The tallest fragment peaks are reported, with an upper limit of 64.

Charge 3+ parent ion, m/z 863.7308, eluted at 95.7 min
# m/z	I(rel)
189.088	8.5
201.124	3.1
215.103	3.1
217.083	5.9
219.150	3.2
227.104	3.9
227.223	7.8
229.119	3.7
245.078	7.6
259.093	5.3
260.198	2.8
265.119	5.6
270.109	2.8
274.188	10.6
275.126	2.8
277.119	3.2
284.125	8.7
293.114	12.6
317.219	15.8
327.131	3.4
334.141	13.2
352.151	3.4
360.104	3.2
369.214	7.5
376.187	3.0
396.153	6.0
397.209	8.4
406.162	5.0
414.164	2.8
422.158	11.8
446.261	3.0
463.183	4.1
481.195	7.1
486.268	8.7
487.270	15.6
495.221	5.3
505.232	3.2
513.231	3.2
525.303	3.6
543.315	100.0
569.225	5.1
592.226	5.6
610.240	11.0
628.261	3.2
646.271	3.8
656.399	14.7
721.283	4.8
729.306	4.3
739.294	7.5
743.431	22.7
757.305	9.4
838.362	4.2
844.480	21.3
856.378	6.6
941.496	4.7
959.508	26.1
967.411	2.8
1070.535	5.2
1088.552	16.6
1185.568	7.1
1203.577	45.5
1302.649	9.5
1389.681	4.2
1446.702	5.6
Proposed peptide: STYEEFVEGTGSVDEDTSLPEGLK - almost certain, 99%
Modified residues: none | Chemical formula: C111H169N25O46 | Explained intensity: 85% | Bonds covered: 19 of 23 | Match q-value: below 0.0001 | Protein match: AFG3-like AAA ATPase 2 (afg3l2, A9JRG9) | Taxon: Danio rerio | Precursor neutral mass: 2588.171 Da | Order taken from the database: S1-T2, E8-T10, L23-K24
Explained peaks: 260.198: y(2); 317.219: y(3); 446.261: y(4); 543.315: y(5); 656.399: y(6); 743.431: y(7); 844.480: y(8); 959.508: y(9); 1088.552: y(10); 1203.577: y(11); 1302.649: y(12); 1389.681: y(13); 1446.702: y(14); 189.088: b(2); 352.151: b(3); 481.195: b(4); 610.240: b(5); 757.305: b(6); 856.378: b(7); 525.303: y(5)-H2O; 941.496: y(9)-H2O; 1070.535: y(10)-H2O; 1185.568: y(11)-H2O; 334.141: b(3)-H2O; 463.183: b(4)-H2O; 592.226: b(5)-H2O; 739.294: b(6)-H2O; 838.362: b(7)-H2O; 967.411: b(8)-H2O; 729.306: a(6); 201.124: internal-SL; 215.103: internal-VD; 217.083: internal-DT; 227.104: internal-PE; 229.119: internal-VE; 245.078: internal-DE; 259.093: internal-EE; 265.119: internal-TY; 277.119: internal-EF; 284.125: internal-PEG; 293.114: internal-YE; 360.104: internal-DED; 376.187: internal-EFV; 397.209: internal-LPEG; 406.162: internal-EEF; 422.158: internal-YEE; 505.232: internal-EEFV; 569.225: internal-YEEF

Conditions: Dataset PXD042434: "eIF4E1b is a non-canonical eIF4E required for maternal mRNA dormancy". Organism: Danio rerio. Protease: trypsin. Fragmentation was carried out by HCD.